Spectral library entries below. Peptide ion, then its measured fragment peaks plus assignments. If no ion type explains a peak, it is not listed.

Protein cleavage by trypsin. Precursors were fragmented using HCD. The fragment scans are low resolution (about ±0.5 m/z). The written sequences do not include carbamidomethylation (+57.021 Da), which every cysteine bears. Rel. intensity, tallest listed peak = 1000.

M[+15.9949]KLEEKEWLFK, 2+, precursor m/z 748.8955
mz=129.13; intensity=1000; label=y1-H2O
mz=147.12; intensity=559; label=y1
mz=159.10; intensity=392; label=immonium W
mz=258.11; intensity=217; label=b2-H2O
mz=276.16; intensity=853; label=b2
mz=294.17; intensity=958; label=y2
mz=389.14; intensity=561; label=b3
mz=407.23; intensity=298; label=y3
mz=518.20; intensity=243; label=b4
mz=593.23; intensity=490; label=y4
mz=611.34; intensity=424; label=y9 2+
mz=647.45; intensity=386; label=b5
mz=722.23; intensity=305; label=y5
mz=740.10; intensity=598; label=parent-H2O 2+
mz=850.42; intensity=404; label=y6
Posterior probability: 99%